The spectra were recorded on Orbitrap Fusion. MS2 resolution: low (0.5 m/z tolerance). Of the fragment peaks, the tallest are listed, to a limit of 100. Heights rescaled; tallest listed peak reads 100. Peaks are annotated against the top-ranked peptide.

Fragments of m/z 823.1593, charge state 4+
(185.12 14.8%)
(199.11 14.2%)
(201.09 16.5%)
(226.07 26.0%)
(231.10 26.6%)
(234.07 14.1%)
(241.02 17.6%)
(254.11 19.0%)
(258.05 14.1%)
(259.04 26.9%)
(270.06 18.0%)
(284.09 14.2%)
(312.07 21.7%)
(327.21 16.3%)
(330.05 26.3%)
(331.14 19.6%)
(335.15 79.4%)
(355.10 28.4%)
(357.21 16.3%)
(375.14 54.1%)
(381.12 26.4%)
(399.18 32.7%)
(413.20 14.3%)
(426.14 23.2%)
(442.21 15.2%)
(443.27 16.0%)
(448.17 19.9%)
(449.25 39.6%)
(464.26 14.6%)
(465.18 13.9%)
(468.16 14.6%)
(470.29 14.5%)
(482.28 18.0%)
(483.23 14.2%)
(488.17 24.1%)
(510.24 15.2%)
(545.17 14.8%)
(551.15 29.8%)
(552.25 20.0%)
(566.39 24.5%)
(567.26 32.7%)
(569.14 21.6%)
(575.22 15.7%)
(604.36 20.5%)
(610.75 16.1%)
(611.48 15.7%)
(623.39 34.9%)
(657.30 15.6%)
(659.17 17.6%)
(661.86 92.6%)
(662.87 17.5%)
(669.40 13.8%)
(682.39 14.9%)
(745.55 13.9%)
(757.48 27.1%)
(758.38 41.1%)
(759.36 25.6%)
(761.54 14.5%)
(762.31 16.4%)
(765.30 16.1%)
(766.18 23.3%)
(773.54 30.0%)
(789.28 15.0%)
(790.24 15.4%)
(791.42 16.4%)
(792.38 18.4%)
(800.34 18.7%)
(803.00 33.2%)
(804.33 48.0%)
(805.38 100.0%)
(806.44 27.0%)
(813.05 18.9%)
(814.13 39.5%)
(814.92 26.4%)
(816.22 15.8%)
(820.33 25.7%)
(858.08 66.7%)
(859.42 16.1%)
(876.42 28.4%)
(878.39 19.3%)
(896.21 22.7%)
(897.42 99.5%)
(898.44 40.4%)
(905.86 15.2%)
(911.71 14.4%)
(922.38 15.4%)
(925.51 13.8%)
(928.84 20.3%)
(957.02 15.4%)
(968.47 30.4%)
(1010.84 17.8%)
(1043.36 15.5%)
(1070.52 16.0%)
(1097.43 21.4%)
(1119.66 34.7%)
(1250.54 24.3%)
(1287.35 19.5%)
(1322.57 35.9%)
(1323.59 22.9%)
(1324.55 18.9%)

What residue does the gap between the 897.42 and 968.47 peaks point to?
The gap amounts to 71.05; the matching residue is alanine (A) at residue mass 71.04.

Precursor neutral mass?
The calculation (m/z − 1.00728) × 4 returns 3288.608 Da.

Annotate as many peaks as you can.
y(2) (270.06), y(3) (399.18), y(4) (470.29), y(5) (567.26), y(7) (800.34), y(8) (897.42), y(8)(2+) (449.25), y(9) (968.47), y(12) (1322.57), y(12)(2+) (661.86), y(15)(2+) (805.38), y(22)(2+) (1119.66), y(25)(3+) (858.08), b(2) (259.04), b(3) (330.05), b(11)(2+) (575.22), b(12) (1250.54), b(18)(2+) (876.42), y(3)-H2O (381.12), b(2)-H2O (241.02), b(3)-H2O (312.07), y(10) or b(22)(2+) (1097.43), y(8) iso1 (898.44), y(12) iso1 (1323.59)

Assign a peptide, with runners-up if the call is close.
EEASTSLPTK[Label:13C(6)15N(2)]PTQGASSASEPQEAPPK[Label:13C(6)15N(2)]PAEDK[Label:13C(6)15N(2)]
Match probability: 99%